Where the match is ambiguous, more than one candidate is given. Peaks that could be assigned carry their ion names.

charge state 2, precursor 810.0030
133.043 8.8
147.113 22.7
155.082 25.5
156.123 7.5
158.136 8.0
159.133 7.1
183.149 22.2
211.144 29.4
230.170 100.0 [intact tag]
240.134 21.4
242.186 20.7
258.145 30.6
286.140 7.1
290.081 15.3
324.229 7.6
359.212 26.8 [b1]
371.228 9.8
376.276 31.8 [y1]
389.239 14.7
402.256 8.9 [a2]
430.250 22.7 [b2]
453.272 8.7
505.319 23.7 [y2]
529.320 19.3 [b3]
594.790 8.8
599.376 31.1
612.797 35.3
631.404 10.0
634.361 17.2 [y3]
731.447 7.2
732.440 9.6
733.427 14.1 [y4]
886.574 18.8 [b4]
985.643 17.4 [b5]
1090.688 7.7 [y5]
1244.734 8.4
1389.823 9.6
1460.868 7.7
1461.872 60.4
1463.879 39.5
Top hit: [+229.1629]-EAVK[+229.1629]VEEK[+229.1629]
Confidence in the match: 0.99
Chemical formula: C64[13C]12H130N13[15N]3O21 | Precursor mass error: +0.3 ppm | Explained intensity: 38% | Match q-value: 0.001 | Protein match: Protein 4.1 (Epb41, P48193) | Organism: Mus musculus | Observed mass: 1617.991 Da | Residues whose order the peaks leave open: none

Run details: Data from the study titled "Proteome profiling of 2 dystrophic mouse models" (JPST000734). Organism: Mus musculus. Proteins were cut into peptides with trypsin. The instrument was Q Exactive, and the fragmentation method was HCD.